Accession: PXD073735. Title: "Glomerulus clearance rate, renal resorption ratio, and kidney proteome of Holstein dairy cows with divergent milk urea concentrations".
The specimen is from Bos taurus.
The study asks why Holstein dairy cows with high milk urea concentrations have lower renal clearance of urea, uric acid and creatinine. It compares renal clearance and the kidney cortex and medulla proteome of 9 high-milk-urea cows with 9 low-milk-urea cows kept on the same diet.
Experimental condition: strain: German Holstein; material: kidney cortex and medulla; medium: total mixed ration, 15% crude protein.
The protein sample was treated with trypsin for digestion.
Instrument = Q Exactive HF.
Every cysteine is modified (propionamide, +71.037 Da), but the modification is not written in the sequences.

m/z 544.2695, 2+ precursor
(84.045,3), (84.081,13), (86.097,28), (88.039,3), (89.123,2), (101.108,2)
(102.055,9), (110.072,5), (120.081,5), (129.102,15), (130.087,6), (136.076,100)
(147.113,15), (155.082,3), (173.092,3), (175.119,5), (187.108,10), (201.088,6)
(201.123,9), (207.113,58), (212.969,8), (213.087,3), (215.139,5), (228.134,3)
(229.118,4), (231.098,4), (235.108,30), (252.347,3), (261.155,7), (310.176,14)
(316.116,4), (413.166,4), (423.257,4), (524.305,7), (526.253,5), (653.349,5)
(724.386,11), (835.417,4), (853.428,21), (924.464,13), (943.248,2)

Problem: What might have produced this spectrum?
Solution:
#1 YAEAETLYK [confident]

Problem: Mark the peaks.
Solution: 136.076 [Y immonium], 207.113 [a2], 235.108 [b2], 86.097 [L/I immonium], 853.428 [y7], 129.102 [y1-18], 147.113 [y1], 310.176 [y2], 924.464 [y8], 84.081 [K-17 immonium], 724.386 [y6], 102.055 [E immonium], 524.305 [y4], 201.088 [AE internal], 130.087 [y1-17], 215.139 [TL internal], 653.349 [y5], 835.417 [y7-18], 423.257 [y3], 231.098 [ET internal], 213.087 [ET-18 internal], 173.092 [AE-28 internal], 84.045 [E-18 immonium], 101.108 [K immonium]

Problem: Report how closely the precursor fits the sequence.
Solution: Compared with the calculated m/z (544.2689), the error amounts to +1.0 ppm.

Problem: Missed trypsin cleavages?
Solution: Zero.

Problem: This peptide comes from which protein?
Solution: Kinesin light chain 4 (KLC4, Q2HJJ0), residues 392 to 400.

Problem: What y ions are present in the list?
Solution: y1, y2, y3, y4, y5, y6, y7 and y8.